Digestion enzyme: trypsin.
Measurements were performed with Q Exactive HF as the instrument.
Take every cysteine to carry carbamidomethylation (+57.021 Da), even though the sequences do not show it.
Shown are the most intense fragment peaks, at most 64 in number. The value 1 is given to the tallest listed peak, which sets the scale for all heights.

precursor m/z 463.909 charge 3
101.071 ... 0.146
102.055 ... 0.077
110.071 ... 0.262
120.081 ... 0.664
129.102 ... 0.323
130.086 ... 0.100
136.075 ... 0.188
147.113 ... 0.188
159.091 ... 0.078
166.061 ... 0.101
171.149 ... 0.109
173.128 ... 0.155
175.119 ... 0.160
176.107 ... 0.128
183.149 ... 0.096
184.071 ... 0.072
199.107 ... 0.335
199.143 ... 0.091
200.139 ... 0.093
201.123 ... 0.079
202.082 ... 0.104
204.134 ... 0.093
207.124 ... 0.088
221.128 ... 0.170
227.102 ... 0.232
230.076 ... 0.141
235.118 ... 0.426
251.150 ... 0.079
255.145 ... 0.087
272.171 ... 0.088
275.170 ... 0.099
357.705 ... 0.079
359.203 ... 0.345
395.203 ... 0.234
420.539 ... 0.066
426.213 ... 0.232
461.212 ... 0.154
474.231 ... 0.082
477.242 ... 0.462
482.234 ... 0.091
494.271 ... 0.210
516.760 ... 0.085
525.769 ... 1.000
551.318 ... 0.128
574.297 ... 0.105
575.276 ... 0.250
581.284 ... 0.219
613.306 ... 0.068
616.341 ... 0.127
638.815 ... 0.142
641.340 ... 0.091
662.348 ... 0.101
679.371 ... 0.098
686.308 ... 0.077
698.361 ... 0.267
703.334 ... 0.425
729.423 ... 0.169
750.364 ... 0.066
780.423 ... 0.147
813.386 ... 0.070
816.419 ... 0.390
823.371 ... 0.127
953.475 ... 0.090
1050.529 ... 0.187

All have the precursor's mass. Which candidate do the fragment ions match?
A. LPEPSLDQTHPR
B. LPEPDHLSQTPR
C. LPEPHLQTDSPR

Choose C, LPEPHLQTDSPR. How many b and y ions match? 7 for A, 7 for B and 13 for C.

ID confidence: high
Assignments:
imm. Q: 101.071
imm. E: 102.055
imm. H: 110.071
y(1): 175.119
a(2): 183.149
y(2)-NH3: 255.145
y(2): 272.171
y(3): 359.203
y(11) 3+: 426.213
PEPH internal: 461.212
y(4): 474.231
y(8) 2+: 477.242
y(9)-H2O 2+: 516.760
y(9) 2+: 525.769
b(5): 574.297
y(5): 575.276
y(10)-H2O 2+: 581.284
y(11) 2+: 638.815
y(6)-NH3: 686.308
y(6): 703.334
y(7): 816.419
y(8): 953.475
y(9): 1050.529